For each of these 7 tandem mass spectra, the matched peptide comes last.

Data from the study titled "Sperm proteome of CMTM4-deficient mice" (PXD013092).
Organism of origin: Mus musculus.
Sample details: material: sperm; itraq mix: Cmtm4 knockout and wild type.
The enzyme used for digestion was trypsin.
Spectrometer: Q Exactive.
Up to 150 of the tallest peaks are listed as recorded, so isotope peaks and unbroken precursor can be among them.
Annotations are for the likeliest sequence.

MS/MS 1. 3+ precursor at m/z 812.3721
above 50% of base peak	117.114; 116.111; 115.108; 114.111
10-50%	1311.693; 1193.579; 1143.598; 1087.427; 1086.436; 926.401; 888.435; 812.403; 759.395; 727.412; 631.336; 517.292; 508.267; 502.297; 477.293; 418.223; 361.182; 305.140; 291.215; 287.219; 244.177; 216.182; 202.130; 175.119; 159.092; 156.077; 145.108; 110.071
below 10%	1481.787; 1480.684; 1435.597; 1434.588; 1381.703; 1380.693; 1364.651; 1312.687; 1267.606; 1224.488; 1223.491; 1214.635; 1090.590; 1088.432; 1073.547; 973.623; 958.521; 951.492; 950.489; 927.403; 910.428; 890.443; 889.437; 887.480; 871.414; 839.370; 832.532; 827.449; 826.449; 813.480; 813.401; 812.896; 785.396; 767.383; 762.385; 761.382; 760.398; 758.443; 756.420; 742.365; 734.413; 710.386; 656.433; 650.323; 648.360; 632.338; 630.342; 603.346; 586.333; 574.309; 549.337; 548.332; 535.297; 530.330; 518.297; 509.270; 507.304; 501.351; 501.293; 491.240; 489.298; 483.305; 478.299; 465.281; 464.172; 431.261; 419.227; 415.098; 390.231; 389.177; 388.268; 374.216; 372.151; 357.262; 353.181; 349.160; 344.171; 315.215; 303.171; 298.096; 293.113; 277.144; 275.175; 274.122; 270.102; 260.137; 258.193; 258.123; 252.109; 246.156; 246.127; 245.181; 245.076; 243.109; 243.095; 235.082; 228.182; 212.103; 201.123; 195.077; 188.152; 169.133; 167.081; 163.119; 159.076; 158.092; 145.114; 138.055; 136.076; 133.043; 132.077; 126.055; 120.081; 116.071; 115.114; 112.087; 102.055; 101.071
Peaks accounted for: 175.119 y1 +R, 508.267 y3 +FW, 839.370 y6 +SED, 926.401 y7 +S, 1086.436 y8 +C[+57.0215], 1223.491 y9 +H, 1434.588 y11 +PN, 305.140 b1 +[+144.1021]-C[+57.0215], 418.223 b2 +L, 517.292 b3 +V, 631.336 b4 +N, 759.395 b5 +Q, 888.435 b6 +E, 158.092 y1-NH3, 344.171 y2-NH3, 491.240 y3-NH3, 246.127 y3-NH3 2+, 742.365 b5-NH3, 871.414 b6-NH3, 277.144 a1, 390.231 a2, 489.298 a3, 349.160 PNH internal, 372.151 NQE internal, 101.071 immonium Q, 102.055 immonium E, 110.071 immonium H, 112.087 immonium R-NH3, 120.081 immonium F, 133.043 immonium C(cam), 159.092 immonium W, 145.108 intact tag, 114.111 reporter ion, 115.108 reporter ion, 115.114 reporter ion, 116.111 reporter ion, 117.114 reporter ion, 419.227 b2 isotope, 509.270 y3 isotope, 518.297 b3 isotope, 632.338 b4 isotope, 760.398 b5 isotope, 889.437 b6 isotope, 890.443 b6 2nd isotope, 927.403 y7 isotope, 1224.488 y9 isotope, 1435.597 y11 isotope
Candidate peptides:
1. [+144.1021]-C[+57.0215]LVNQEIPNHC[+57.0215]SSEDFWR, probability 0.99
Calculated mass: 2434.0916 Da | Source protein: Spermatogenesis associated 31 subfamily D, member 1D (Spata31d1d, E9Q5W2) | Residues: 301-318 | Measured neutral mass: 2434.094 Da

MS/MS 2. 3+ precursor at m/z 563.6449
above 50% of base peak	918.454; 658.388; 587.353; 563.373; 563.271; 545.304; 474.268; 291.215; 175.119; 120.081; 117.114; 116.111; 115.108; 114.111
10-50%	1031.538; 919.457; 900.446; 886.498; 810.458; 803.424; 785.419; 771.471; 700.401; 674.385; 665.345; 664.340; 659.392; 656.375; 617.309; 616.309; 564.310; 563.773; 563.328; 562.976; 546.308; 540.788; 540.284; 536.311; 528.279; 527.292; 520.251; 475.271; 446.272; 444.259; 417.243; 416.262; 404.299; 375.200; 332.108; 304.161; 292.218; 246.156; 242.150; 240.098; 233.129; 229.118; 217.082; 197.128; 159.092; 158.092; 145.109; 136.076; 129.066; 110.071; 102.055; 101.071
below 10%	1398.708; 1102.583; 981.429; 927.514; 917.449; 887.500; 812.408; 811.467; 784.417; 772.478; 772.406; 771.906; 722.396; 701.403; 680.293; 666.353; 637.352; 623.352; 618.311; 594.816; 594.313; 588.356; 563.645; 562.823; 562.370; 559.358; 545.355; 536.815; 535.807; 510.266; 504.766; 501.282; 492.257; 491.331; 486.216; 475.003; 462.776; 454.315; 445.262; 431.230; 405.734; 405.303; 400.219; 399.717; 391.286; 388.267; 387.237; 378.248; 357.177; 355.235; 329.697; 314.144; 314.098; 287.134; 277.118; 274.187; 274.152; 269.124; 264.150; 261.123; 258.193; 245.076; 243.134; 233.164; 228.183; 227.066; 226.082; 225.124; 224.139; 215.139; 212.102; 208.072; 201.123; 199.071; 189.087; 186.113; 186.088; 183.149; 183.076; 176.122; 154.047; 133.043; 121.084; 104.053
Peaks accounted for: 175.119 y1 +R, 304.161 y2 +E, 417.243 y3 +I, 545.304 y4 +Q, 658.388 y5 +L, 329.697 y5 2+, 771.471 y6 +L, 886.498 y7 +D, 1102.583 y9 +SE, 246.156 b1 +[+144.1021]-T, 375.200 b2 +E, 474.268 b3 +V, 587.353 b4 +L, 674.385 b5 +S, 803.424 b6 +E, 918.454 b7 +D, 1031.538 b8 +L, 158.092 y1-NH3, 287.134 y2-NH3, 400.219 y3-NH3, 527.292 y4-H2O, 528.279 y4-NH3, 264.150 y4-H2O 2+, 656.375 b5-H2O, 785.419 b6-H2O, 900.446 b7-H2O, 446.272 a3, 559.358 a4, 563.645 precursor 3+, 189.087 SE-CO internal, 199.071 SE-H2O internal, 201.123 LS internal, 215.139 IE-CO internal, 217.082 SE internal, 225.124 IE-H2O internal, 227.066 ED-H2O internal, 229.118 EV internal, 242.150 LQ internal, 243.134 IE internal, 245.076 ED internal, 314.098 SED-H2O internal, 332.108 SED internal, 355.235 LLQ internal, 101.071 immonium Q, 102.055 immonium E, 145.109 intact tag, 114.111 reporter ion, 115.108 reporter ion, 116.111 reporter ion, 117.114 reporter ion, 176.122 y1 isotope, 475.271 b3 isotope, 546.308 y4 isotope, 588.356 b4 isotope, 659.392 y5 isotope, 772.478 y6 isotope, 887.500 y7 isotope, 919.457 b7 isotope
Candidate peptides:
1. [+144.1021]-TEVLSEDLLQIER, probability 0.99
Calculated mass: 1687.9114 Da | Source protein: Rho GTPase-activating protein 17 (Arhgap17, Q3UIA2) | Residues: 22-34 | Measured neutral mass: 1687.913 Da

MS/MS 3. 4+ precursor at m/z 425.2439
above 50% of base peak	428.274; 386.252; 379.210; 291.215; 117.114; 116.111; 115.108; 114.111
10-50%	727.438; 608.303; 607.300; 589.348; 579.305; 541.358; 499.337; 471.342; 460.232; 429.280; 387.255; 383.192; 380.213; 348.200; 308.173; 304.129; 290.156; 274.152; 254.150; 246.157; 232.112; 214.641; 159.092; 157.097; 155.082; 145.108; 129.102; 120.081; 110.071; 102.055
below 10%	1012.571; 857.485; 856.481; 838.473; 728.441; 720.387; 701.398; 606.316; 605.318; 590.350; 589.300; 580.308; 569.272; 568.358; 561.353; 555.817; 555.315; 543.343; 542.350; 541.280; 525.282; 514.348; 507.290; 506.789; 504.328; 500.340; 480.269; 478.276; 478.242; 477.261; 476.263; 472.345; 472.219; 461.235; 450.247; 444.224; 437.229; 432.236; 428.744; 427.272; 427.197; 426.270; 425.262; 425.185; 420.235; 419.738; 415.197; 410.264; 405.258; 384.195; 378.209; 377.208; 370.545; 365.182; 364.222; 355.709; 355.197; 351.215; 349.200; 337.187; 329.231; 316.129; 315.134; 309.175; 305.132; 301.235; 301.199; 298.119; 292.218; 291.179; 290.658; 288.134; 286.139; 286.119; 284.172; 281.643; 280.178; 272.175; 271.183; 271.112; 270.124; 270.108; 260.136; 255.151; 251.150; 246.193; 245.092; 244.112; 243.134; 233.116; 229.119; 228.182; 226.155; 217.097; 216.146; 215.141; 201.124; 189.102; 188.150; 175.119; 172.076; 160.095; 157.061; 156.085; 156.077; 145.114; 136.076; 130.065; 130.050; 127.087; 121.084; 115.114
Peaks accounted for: 291.215 y1 +K[+144.1021], 428.274 y2 +H, 214.641 y2 2+, 541.358 y3 +I, 271.183 y3 2+, 727.438 y4 +W, 364.222 y4 2+, 856.481 y5 +E, 428.744 y5 2+, 478.276 y6 2+ +V, 1012.571 y7 +G, 506.789 y7 2+, 555.315 y8 2+ +P, 370.545 y8 3+, 308.173 b1 +[+144.1021]-Y, 379.210 b2 +A, 476.263 b3 +P, 589.348 b4 +L, 410.264 y2-H2O, 355.709 y4-NH3 2+, 838.473 y5-H2O, 419.738 y5-H2O 2+, 280.178 a1, 351.215 a2, 561.353 a4, 254.150 PGV internal, 286.139 GVE internal, 383.192 PGVE internal, 415.197 VEW internal, 437.229 WIH internal, 472.219 GVEW internal, 569.272 PGVEW internal, 102.055 immonium E, 110.071 immonium H, 136.076 immonium Y, 159.092 immonium W, 145.108 intact tag, 114.111 reporter ion, 115.108 reporter ion, 115.114 reporter ion, 116.111 reporter ion, 117.114 reporter ion, 160.095 immonium W isotope, 215.141 y2 2+ isotope, 255.151 PGV internal isotope, 292.218 y1 isotope, 309.175 b1 isotope, 380.213 b2 isotope, 384.195 PGVE internal isotope, 429.280 y2 isotope, 507.290 y7 2+ isotope, 555.817 y8 2+ isotope, 590.350 b4 isotope, 728.441 y4 isotope, 857.485 y5 isotope
Candidate peptides:
1. [+144.1021]-YAPLPGVEWIHK[+144.1021], probability 0.99
Calculated mass: 1696.9544 Da | Source protein: Cylicin-1 (Cylc1, A0A1B0GR13) | Residues: 629-640 | Measured neutral mass: 1696.946 Da

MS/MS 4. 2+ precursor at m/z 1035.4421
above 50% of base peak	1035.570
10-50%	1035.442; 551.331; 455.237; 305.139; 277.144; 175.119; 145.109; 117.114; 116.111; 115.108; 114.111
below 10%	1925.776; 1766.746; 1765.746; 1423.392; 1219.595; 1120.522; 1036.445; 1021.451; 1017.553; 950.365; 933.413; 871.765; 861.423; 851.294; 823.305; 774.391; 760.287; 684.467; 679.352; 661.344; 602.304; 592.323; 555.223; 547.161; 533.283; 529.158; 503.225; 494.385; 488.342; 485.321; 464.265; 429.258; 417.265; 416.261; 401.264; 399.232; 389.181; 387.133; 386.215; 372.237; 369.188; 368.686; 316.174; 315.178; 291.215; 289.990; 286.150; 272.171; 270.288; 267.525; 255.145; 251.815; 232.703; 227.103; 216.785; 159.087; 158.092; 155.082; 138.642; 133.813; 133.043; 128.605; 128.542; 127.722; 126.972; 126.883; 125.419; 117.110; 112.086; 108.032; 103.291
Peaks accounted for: 175.119 y1 +R, 272.171 y2 +P, 386.215 y3 +N, 533.283 y4 +F, 774.391 y7 +PGS, 861.423 y8 +S, 1021.451 y9 +C[+57.0215], 1120.522 y10 +V, 1219.595 y11 +V, 1765.746 y15, 305.139 b1 +[+144.1021]-C[+57.0215], 851.294 b5, 950.365 b6 +V, 158.092 y1-NH3, 255.145 y2-NH3, 369.188 y3-NH3, 602.304 y5-H2O, 277.144 a1, 823.305 a5, 1035.442 precursor 2+, 387.133 PEC[+57.0215] internal, 389.181 PGSF internal, 503.225 PGSFN internal, 547.161 PEC[+57.0215]C[+57.0215] internal, 112.086 immonium R-NH3, 133.043 immonium C(cam), 145.109 intact tag, 114.111 reporter ion, 115.108 reporter ion, 116.111 reporter ion, 117.110 reporter ion, 117.114 reporter ion, 1766.746 y15 isotope
Candidate peptides:
1. [+144.1021]-C[+57.0215]PEC[+57.0215]C[+57.0215]VVC[+57.0215]SPGSFNPR, probability 0.99
Calculated mass: 2068.8709 Da | Source protein: Zona pellucida-binding protein 1 (Zpbp, Q62522) | Residues: 315-330 | Measured neutral mass: 2068.870 Da

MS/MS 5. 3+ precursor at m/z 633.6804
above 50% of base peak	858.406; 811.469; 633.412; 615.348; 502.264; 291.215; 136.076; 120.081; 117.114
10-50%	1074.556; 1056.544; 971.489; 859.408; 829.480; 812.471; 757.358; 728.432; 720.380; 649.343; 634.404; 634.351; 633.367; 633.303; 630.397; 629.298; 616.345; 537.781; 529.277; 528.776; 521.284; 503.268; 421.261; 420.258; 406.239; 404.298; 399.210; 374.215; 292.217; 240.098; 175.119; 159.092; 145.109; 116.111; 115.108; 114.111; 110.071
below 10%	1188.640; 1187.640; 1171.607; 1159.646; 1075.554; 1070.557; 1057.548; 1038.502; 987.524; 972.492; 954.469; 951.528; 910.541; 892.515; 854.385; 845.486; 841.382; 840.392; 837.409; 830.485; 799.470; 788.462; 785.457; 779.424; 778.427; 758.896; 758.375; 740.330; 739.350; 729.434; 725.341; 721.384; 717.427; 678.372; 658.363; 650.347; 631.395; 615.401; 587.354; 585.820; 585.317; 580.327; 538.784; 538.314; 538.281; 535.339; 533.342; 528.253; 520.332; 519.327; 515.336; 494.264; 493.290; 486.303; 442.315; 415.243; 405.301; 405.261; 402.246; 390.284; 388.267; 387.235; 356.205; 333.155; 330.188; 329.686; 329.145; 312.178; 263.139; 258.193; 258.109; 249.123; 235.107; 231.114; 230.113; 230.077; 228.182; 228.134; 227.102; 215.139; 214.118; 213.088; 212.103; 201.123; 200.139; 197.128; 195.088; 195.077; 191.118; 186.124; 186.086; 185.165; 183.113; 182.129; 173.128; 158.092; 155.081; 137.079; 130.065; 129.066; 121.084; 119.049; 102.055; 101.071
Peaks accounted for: 175.119 y1 +R, 312.178 y2 +H, 399.210 y3 +S, 528.253 y4 +E, 629.298 y5 +T, 757.358 y6 +Q, 858.406 y7 +T, 971.489 y8 +I, 1070.557 y9 +V, 1171.607 y10 +T, 258.193 b1 +[+144.1021]-L, 387.235 b2 +E, 502.264 b3 +D, 615.348 b4 +L, 728.432 b5 +I, 829.480 b6 +T, 158.092 y1-NH3, 739.350 y6-H2O, 740.330 y6-NH3, 840.392 y7-H2O, 841.382 y7-NH3, 954.469 y8-NH3, 811.469 b6-H2O, 910.541 b7-H2O, 587.354 a4, 101.071 immonium Q, 102.055 immonium E, 110.071 immonium H, 145.109 intact tag, 114.111 reporter ion, 115.108 reporter ion, 116.111 reporter ion, 117.114 reporter ion, 503.268 b3 isotope, 729.434 b5 isotope, 812.471 b6-H2O isotope, 830.485 b6 isotope, 859.408 y7 isotope, 972.492 y8 isotope
Candidate peptides:
1. [+144.1021]-LEDLITVITQTESHR, probability 0.99
Calculated mass: 1898.0231 Da | Source protein: V-type proton ATPase 116 kDa subunit a 4 (Atp6v0a4, Q920R6) | Residues: 267-281 | Measured neutral mass: 1898.019 Da

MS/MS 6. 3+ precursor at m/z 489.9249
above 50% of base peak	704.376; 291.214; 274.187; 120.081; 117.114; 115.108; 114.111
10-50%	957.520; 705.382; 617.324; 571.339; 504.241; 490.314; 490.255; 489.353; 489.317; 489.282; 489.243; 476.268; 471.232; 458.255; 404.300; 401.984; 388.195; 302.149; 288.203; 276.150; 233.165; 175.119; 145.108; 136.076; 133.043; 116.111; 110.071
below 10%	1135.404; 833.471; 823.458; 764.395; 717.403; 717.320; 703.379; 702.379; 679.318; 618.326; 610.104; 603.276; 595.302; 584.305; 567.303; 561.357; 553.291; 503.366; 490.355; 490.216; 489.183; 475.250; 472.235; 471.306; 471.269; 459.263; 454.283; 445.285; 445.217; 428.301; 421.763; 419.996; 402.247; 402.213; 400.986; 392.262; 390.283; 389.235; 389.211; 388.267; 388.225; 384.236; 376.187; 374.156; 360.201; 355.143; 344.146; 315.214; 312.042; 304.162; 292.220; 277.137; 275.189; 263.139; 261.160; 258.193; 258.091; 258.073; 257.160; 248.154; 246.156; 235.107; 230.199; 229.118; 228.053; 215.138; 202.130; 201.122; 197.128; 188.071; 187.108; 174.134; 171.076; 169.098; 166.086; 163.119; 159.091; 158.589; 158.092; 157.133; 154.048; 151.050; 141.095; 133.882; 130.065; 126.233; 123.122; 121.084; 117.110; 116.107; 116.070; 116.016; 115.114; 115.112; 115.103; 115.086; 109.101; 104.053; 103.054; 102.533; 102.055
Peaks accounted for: 175.119 y1 +R, 274.187 y2 +V, 389.211 y3 +D, 504.241 y4 +D, 617.324 y5 +L, 764.395 y6 +F, 276.150 b1 +[+144.1021]-M, 389.235 b2 +L, 476.268 b3 +S, 704.376 b5 +LD, 158.092 y1-NH3, 257.160 y2-NH3, 458.255 b3-H2O, 571.339 b4-H2O, 248.154 a1, 201.122 LS internal, 229.118 LD internal, 233.165 FL-CO internal, 261.160 FL internal, 344.146 LDD internal, 376.187 LDF internal, 104.053 immonium M, 120.081 immonium F, 145.108 intact tag, 114.111 reporter ion, 115.103 reporter ion, 115.108 reporter ion, 115.112 reporter ion, 115.114 reporter ion, 116.107 reporter ion, 116.111 reporter ion, 117.110 reporter ion, 117.114 reporter ion, 121.084 immonium F isotope, 275.189 y2 isotope, 459.263 b3-H2O isotope, 618.326 y5 isotope, 705.382 b5 isotope
Candidate peptides:
1. [+144.1021]-MLSLDFLDDVR, probability 0.99
Calculated mass: 1466.7561 Da | Source protein: Signal peptidase complex catalytic subunit SEC11A (Sec11a, Q9R0P6) | Residues: 1-11 | Measured neutral mass: 1466.753 Da

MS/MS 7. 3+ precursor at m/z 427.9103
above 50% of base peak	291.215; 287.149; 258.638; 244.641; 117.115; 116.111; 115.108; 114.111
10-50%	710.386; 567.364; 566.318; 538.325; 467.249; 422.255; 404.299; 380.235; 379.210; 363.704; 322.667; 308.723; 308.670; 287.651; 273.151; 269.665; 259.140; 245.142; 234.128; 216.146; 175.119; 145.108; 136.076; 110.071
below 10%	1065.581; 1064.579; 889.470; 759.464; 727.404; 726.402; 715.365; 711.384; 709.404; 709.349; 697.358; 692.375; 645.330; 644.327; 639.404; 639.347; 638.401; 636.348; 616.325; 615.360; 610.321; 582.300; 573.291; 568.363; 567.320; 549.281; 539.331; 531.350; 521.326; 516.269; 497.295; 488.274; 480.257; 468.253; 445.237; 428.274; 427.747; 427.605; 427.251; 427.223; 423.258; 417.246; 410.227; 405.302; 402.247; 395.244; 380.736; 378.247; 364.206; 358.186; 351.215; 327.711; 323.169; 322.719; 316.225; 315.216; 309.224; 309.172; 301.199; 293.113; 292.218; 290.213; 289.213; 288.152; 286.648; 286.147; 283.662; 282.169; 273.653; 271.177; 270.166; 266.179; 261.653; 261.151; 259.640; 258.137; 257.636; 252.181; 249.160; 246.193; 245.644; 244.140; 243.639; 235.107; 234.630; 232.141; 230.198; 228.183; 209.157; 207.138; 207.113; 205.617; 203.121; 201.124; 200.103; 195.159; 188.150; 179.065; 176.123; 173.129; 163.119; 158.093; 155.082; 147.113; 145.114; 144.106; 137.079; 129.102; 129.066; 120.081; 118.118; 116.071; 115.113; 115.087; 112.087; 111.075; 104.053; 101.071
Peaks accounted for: 291.215 y1 +K[+144.1021], 404.299 y2 +L, 567.364 y3 +Y, 638.401 y4 +A, 216.146 b1 +[+144.1021]-A, 379.210 b2 +Y, 516.269 b3 +H, 258.638 b3 2+, 573.291 b4 +G, 287.149 b4 2+, 644.327 b5 +A, 322.667 b5 2+, 715.365 b6 +A, 358.186 b6 2+, 697.358 b6-H2O, 188.150 a1, 351.215 a2, 488.274 a3, 101.071 GA-CO internal, 129.066 GA internal, 200.103 GAA internal, 207.113 AY-CO internal, 235.107 AY internal, 110.071 immonium H, 136.076 immonium Y, 145.108 intact tag, 114.111 reporter ion, 115.108 reporter ion, 115.113 reporter ion, 116.111 reporter ion, 117.115 reporter ion, 111.075 immonium H isotope, 118.118 reporter ion isotope, 137.079 immonium Y isotope, 259.140 b3 2+ isotope, 259.640 b3 2+ 2nd isotope, 287.651 b4 2+ isotope, 288.152 b4 2+ 2nd isotope, 292.218 y1 isotope, 323.169 b5 2+ isotope, 405.302 y2 isotope, 568.363 y3 isotope, 639.404 y4 isotope, 645.330 b5 isotope
Candidate peptides:
1. [+144.1021]-AYHGAAYLK[+144.1021], probability 0.99
Calculated mass: 1280.7121 Da | Source protein: Kelch-like protein 10 (Klhl10, Q9D5V2) | Residues: 330-338 | Measured neutral mass: 1280.709 Da